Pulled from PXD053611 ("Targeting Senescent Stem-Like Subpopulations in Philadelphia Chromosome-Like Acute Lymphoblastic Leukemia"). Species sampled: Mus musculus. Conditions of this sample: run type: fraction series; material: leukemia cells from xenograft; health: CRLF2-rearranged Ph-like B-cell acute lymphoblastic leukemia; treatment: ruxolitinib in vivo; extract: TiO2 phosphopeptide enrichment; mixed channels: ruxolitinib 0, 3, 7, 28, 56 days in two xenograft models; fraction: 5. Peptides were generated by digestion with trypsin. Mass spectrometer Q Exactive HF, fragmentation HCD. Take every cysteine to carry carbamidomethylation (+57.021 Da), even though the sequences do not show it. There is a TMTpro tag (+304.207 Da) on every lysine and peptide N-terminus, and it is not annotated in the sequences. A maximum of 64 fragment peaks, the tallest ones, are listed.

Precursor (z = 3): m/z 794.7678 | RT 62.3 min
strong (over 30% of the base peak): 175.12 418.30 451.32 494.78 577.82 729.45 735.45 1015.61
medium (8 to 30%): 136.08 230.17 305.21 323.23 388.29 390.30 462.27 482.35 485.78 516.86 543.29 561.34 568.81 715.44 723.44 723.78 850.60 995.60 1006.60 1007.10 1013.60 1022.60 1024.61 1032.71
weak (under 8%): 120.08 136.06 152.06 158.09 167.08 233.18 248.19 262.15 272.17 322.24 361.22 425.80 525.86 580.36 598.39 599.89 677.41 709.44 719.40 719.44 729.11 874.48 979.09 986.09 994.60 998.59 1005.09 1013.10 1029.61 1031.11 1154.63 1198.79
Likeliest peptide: LKLS(+79.97)PS(+79.97)PSSRVTVSR - 0.95
Elemental formula: C85[13C]14H176N24[15N]4O34P2; Monoisotopic mass: 2381.2730 Da; Share of listed intensity explained: 36%; Bonds covered: 9 of 14; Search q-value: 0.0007; Observed mass: 2381.282 Da; Stretches of unproven order: S4-S6, P7-R10
Labelled peaks:
y1-NH3	158.09
y1	175.12
y2	262.15
whole tag	305.21
y3	361.22
a1	390.30
b1	418.30
b2 2+	425.80
y4	462.27
b3 2+	482.35
y9-H2O 2+	485.78
y9 2+	494.78
b4-H3PO4 2+	516.86
y5	561.34
y11-H3PO4 2+	577.82
b2	850.60
y8-NH3	874.48
b4-H3PO4	1032.71
y11-H3PO4	1154.63